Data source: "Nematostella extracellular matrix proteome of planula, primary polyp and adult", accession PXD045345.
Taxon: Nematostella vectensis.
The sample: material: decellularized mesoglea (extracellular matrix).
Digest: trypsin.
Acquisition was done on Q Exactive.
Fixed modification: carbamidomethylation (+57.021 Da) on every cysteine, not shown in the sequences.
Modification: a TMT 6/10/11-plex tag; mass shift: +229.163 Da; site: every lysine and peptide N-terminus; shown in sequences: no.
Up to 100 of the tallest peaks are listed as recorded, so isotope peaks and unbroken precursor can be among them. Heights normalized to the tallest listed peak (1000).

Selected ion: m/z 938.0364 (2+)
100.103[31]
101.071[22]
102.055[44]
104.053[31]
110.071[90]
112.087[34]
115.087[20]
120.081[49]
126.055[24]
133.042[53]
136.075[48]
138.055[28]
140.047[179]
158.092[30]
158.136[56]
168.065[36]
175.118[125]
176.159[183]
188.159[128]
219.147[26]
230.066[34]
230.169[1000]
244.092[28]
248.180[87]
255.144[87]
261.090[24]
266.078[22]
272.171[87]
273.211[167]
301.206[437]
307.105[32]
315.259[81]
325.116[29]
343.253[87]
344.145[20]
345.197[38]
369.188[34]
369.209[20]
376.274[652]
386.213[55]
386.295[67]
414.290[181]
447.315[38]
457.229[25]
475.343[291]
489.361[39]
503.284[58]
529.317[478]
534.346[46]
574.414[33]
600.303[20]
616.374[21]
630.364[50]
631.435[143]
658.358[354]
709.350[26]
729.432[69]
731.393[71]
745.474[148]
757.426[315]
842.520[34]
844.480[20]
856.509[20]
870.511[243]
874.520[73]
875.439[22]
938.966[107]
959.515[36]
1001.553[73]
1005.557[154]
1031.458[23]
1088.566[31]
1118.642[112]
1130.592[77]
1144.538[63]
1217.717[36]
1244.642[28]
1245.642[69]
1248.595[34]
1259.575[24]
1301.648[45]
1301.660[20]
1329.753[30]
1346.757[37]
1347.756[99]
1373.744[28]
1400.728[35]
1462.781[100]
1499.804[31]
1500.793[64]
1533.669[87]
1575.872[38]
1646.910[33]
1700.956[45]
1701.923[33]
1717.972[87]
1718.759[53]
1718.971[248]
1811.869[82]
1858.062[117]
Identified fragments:
102.055 Imm-E
104.053 Imm-M
230.169 intact tag
244.092 int EN
261.090 int ME
273.211 a1
301.206 b1
344.145 int DEV
376.274 y1
386.295 a2
414.290 b2
457.229 int IDEV
475.343 y2
503.284 y7^2
529.317 b3
574.414 y3
630.364 a4
631.435 y4
658.358 b4
729.432 a5
731.393 y11^2
745.474 y5
757.426 b5
842.520 a6
856.509 y6-18
870.511 b6
874.520 y6
1001.553 b7
1005.557 y7
1118.642 y8
1130.592 b8
1217.717 y9
1244.642 b9
1301.660 b10
1346.757 y10
1400.728 b11
1499.804 b12
Sequence: AIDEVIMENGVVK (prob. 99%)
Modified residues: only the fixed ones
Theoretical neutral mass: 1874.0589 Da
Mass error: -0.3 ppm
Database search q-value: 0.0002
Source protein: Rab GDP dissociation inhibitor (NEMVEDRAFT_v1g194646, A7SXV1)
Organism: Nematostella vectensis
Neutral mass: 1874.058 Da
Stretches of unproven order: none